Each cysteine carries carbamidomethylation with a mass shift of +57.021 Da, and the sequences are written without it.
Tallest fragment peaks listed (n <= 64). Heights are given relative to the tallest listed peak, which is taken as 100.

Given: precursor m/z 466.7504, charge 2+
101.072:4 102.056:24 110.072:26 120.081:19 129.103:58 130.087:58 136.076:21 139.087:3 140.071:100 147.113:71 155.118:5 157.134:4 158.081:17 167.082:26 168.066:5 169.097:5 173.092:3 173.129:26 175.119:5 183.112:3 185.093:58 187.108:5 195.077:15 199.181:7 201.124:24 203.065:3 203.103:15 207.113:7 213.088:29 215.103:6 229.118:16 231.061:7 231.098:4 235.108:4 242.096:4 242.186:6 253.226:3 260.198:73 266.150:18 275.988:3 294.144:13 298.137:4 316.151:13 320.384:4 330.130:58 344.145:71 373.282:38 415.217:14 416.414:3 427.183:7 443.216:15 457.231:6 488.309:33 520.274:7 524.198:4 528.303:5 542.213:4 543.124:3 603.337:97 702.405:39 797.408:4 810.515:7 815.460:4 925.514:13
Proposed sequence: ETVDDLLK
Certainty: 0.99
Other contenders: n/a
Mods: none
Calculated mass: 931.4862 Da
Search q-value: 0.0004
Protein: Multifunctional protein pyr-3 (pyr-3, Q7S8A6)
Residues: 86-93
Species: Neurospora crassa
Explained peaks: 147.113 [y1]; 260.198 [y2]; 373.282 [y3]; 488.309 [y4]; 603.337 [y5]; 702.405 [y6]; 231.098 [b2]; 129.103 [y1-H2O]; 130.087 [y1-NH3]; 242.186 [y2-H2O]; 213.088 [b2-H2O]; 427.183 [b4-H2O]; 542.213 [b5-H2O]; 102.056 [a1]; 203.103 [a2]; 316.151 [int TVD]; 330.130 [int VDD]; 344.145 [int DDL]; 443.216 [int VDDL]; 457.231 [int DDLL]

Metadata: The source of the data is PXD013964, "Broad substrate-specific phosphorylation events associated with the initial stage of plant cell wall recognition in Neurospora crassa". Organism of origin: Neurospora crassa. Recorded for this sample: strain: FGSC 2489; genotype: wild type; medium: Vogel's salts, pre-grown on 2% sucrose; treatment: cellobiose; dose: 0.5%; time: 2 minute. The proteins underwent trypsin digestion. Instrument | Q Exactive.